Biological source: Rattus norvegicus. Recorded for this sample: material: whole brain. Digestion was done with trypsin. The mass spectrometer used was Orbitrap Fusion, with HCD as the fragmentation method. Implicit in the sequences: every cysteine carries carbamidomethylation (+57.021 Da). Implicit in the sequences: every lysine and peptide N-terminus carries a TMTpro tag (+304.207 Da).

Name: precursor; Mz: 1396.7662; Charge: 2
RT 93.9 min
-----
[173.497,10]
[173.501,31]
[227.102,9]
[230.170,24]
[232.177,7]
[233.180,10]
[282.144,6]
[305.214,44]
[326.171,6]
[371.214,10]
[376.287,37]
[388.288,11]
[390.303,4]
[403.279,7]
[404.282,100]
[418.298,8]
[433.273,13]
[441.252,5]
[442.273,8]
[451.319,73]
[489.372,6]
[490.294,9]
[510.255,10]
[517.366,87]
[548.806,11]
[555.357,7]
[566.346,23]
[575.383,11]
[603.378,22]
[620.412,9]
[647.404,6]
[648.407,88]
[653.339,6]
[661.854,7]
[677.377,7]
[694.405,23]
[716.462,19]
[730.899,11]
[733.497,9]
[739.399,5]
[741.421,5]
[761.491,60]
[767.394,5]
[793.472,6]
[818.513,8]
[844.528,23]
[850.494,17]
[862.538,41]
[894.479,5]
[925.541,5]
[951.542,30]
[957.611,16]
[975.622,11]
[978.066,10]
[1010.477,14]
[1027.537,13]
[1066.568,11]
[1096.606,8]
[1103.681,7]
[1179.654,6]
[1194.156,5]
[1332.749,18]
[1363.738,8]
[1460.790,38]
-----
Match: VLMLTLQNDPPSLDTGVQDK
Probability correct: 99%
Next best: none close
PTMs: only the fixed ones
Formula: C110[13C]14H208N26[15N]4O39S
Intensity explained: 71%
Backbone bonds with an ion: 17 of 19
Protein's organism: Rattus norvegicus
Residues whose order the peaks leave open: N8-D9, P11-S12
Labelled peaks: 282.14 -> internal PPS; 305.21 -> cleaved tag; 376.29 -> a1; 404.28 -> b1; 451.32 -> y1; 489.37 -> a2; 510.26 -> internal PPSLD; 517.37 -> b2; 566.35 -> y2; 620.41 -> a3; 648.41 -> b3; 677.38 -> y3-NH3; 694.41 -> y3; 730.90 -> y11(2+); 733.50 -> a4; 761.49 -> b4; 793.47 -> y4; 844.53 -> b5-H2O; 850.49 -> y5; 862.54 -> b5; 951.54 -> y6; 957.61 -> b6-H2O; 975.62 -> b6; 1066.57 -> y7; 1103.68 -> b7; 1179.65 -> y8; 1332.75 -> b9; 1363.74 -> y10; 1460.79 -> y11